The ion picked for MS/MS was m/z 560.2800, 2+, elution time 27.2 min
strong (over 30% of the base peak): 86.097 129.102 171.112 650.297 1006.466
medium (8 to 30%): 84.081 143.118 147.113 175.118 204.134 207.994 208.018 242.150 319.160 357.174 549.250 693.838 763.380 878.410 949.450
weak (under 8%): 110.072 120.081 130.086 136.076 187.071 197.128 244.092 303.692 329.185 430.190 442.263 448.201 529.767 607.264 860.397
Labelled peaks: {"86.097": "L/I immonium", "171.112": "b2", "1006.466": "y10", "650.297": "y6", "129.102": "y1-H2O", "763.380": "y7", "878.410": "y8", "549.250": "y5", "357.174": "b4", "84.081": "K-NH3 immonium", "319.160": "y3", "949.450": "y9", "204.134": "y2", "147.113": "y1", "143.118": "a2", "242.150": "b3", "860.397": "y8-H2O", "448.201": "y4", "244.092": "internal GAD", "430.190": "y4-H2O", "130.086": "y1-NH3", "187.071": "internal AD"}
Possible identities:
1. LGADLTTEDGK (0.99)
Molecular formula: C46H78N12O20
Calculated mass: 1118.5455 Da
Matched intensity: 86%
Bond coverage: 10 of 10
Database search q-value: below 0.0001

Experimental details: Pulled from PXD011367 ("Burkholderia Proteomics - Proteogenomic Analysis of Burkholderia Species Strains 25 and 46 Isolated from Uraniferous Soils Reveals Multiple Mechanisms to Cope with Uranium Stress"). Organism: Burkholderia sp. H5.7(2011). The protease used was trypsin. Spectra from Q Exactive.